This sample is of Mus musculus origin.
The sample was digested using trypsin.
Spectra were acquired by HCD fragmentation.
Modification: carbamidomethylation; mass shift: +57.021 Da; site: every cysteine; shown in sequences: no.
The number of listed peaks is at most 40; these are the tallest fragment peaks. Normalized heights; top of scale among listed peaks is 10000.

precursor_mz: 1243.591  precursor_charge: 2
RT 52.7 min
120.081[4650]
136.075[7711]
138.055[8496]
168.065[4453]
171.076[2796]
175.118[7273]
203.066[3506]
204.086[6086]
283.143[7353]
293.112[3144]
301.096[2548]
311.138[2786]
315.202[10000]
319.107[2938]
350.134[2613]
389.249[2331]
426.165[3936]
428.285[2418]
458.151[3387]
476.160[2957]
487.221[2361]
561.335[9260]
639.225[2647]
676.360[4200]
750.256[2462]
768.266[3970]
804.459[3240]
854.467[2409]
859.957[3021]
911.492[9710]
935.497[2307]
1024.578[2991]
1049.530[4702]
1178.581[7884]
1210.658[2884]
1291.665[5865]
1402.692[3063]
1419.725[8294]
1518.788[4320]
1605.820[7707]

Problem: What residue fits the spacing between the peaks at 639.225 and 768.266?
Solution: The gap equals 129.041 and corresponds to glutamate (E), which has a residue mass of 129.043.

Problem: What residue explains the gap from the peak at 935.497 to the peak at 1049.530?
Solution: The distance between the peaks is 114.033, which fits the residue mass of asparagine (N), 114.043.

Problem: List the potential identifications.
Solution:
#1 SDSGEYELSVQIENMKDTATIR (prob. 99%)

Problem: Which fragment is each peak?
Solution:
136.08,immonium Y
175.12,y(1)
203.07,b(2)
293.11,int(EY)
350.13,int(GEY)
389.25,y(3)
458.15,b(5)-H2O
476.16,b(5)
561.34,y(5)
639.23,b(6)
676.36,y(6)
750.26,b(7)-H2O
768.27,b(7)
804.46,y(7)
859.96,y(15)++
935.50,y(8)
1049.53,y(9)
1178.58,y(10)
1291.67,y(11)
1402.69,y(12)-NH3
1419.73,y(12)
1518.79,y(13)
1605.82,y(14)

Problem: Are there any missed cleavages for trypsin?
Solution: The sequence shows 1: after K16.